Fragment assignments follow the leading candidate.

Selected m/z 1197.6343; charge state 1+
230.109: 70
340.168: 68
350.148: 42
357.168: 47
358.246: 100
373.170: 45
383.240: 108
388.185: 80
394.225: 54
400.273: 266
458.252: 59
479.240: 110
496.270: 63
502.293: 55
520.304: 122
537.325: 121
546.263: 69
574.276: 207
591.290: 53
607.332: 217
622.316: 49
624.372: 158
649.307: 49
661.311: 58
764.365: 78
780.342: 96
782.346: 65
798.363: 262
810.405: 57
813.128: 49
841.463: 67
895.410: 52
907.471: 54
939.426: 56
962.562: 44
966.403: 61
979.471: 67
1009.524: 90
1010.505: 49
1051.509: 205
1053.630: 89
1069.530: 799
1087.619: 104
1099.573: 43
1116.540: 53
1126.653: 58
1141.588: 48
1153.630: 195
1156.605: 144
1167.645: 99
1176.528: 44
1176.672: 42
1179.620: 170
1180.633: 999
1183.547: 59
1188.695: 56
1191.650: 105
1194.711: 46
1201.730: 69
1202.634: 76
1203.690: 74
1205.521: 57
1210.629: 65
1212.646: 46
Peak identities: y_3 = 400.273, y_4 = 537.325, y_5 = 624.372, y_6 = 810.405, b_3 = 388.185, b_4 = 574.276, b_5 = 661.311, b_6 = 798.363, b_7 = 895.410, b_8 = 1051.509, y_4-NH3 = 520.304, y_5-NH3 = 607.332, y_8-NH3 = 1069.530, b_6-H2O = 780.342, precursor-H2O = 1179.620, precursor-NH3 = 1180.633, int. YW = 350.148
Likeliest peptide: [-17.0265]-QLYWSHPRK (confidence 0.99)
Theoretical neutral mass: 1196.6091 Da
Precursor mass error: +15.0 ppm
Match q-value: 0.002
Species: Homo sapiens
Observed mass: 1196.627 Da

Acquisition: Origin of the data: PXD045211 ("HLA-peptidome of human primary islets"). The sample derives from Homo sapiens. Sample conditions: material: pancreatic islets; clinical group: non-diabetic donor; treatment: none (untreated); extract: HLA class I-bound peptides (W6/32 immunoprecipitation). Was there a digestion step? No, the peptides were measured without protease treatment. Mass spectrometer: timsTOF SCP.